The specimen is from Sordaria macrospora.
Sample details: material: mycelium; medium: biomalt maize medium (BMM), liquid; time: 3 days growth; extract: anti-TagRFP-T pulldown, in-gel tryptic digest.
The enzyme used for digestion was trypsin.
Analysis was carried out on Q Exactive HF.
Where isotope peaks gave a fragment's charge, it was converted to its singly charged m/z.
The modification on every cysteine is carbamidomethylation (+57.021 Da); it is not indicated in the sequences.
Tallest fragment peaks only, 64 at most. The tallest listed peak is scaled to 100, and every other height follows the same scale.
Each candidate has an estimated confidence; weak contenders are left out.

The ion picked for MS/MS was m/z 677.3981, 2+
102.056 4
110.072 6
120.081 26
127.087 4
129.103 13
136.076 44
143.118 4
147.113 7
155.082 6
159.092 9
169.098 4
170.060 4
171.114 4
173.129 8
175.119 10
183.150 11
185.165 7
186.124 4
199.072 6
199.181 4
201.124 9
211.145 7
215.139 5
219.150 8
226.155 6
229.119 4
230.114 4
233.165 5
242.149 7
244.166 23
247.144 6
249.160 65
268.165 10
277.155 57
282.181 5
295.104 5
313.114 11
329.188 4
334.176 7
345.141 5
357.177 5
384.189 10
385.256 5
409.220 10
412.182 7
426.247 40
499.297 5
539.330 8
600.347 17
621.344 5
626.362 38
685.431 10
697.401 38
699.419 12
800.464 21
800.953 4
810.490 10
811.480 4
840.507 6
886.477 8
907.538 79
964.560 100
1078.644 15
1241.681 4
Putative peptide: LYLGPLASIPGPR (high)
Modifications: none
Calculated monoisotopic mass: 1352.7816 Da
Bonds covered: 9 of 12
Organism: Sordaria macrospora
Marked peaks:
127.087 → int GP-28
136.076 → Y immonium
143.118 → int LG-28
155.082 → int GP
171.114 → int LG
173.129 → int SI-28
175.119 → y1
183.150 → int PL-28
201.124 → int SI
211.145 → int PL
249.160 → a2
268.165 → int LGP
277.155 → b2
282.181 → int PLA
334.176 → int YLG
409.220 → y4-17
426.247 → y4
539.330 → y5
626.362 → y6
697.401 → y7
810.490 → y8
907.538 → y9
964.560 → y10